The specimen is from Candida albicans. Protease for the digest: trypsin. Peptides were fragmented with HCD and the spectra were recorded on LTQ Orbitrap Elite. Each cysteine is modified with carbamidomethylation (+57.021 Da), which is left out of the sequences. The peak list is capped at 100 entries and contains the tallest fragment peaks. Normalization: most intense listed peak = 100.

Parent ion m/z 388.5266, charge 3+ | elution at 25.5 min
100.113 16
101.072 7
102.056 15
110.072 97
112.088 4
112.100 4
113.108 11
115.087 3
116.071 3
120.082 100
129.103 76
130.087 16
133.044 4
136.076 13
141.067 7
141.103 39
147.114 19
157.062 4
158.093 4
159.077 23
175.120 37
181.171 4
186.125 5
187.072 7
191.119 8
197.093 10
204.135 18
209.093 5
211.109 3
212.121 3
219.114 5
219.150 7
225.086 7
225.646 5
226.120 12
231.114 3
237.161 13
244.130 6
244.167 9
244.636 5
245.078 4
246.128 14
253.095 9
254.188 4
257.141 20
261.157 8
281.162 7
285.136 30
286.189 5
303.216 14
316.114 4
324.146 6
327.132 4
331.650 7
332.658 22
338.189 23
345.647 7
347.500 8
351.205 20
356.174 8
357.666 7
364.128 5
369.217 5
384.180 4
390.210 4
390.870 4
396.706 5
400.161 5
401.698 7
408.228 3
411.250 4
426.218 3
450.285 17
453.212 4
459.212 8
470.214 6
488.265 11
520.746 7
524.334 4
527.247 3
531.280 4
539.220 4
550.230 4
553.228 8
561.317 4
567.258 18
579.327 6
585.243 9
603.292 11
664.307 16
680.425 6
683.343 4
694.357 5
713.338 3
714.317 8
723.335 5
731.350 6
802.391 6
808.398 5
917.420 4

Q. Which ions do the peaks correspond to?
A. 175.120 [y1 +R], 303.216 [y2 +K], 450.285 [y3 +F], 225.646 [y3++], 579.327 [y4 +E], 694.357 [y5 +D], 808.398 [y6 +N], 285.136 [b2 +HF], 356.174 [b3 +A], 470.214 [b4 +N], 585.243 [b5 +D], 158.093 [y1-NH3], 286.189 [y2-NH3], 561.317 [y4-H2O], 281.162 [y4-H2O++], 257.141 [a2], 102.056 [imm(E)], 110.072 [imm(H)], 112.088 [imm(R-NH3)], 120.082 [imm(F)]

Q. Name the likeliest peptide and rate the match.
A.
1) HFANDEFKR [99%]

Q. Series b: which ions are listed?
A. b2, b3, b4 and b5.